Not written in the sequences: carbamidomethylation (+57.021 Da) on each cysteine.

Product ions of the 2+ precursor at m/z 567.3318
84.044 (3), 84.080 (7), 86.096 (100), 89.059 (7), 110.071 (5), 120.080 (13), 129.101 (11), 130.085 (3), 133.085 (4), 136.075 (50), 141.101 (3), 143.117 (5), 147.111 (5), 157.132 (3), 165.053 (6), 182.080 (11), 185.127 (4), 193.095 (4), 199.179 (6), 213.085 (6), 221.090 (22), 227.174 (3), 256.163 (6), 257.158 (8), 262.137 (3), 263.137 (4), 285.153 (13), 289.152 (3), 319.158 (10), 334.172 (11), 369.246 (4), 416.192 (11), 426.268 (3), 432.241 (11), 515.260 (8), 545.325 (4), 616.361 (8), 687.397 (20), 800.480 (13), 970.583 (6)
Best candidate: YGLLAAILGDK (very high)
Mods: none; Calculated monoisotopic mass: 1132.6492 Da; Error: -0.1 ppm; Share of listed intensity explained: 73%; Bonds covered: 10 of 10; Observed mass: 1132.649 Da; Residues the ladder does not order: none
Peaks accounted for:
y1: 147.111
y2: 262.137
y3: 319.158
y4: 432.241
y5: 545.325
y6: 616.361
y7: 687.397
y8: 800.480
y10: 970.583
b2: 221.090
b3: 334.172
y1-H2O: 129.101
y1-NH3: 130.085
a2: 193.095
LA-CO internal: 157.132
LA internal: 185.127
LL-CO internal: 199.179
LL internal: 227.174
LAA internal: 256.163
LLAA internal: 369.246
immonium K-NH3: 84.080
immonium L/I: 86.096
immonium Y: 136.075

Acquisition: Runs compare knockout and wild-type samples across two acquisition batches. The later batch pairs liver and lung samples from individual knockout and wild-type animals; the earlier batch splits samples into H and L groups. Cleaved with trypsin. Spectra were acquired by HCD fragmentation.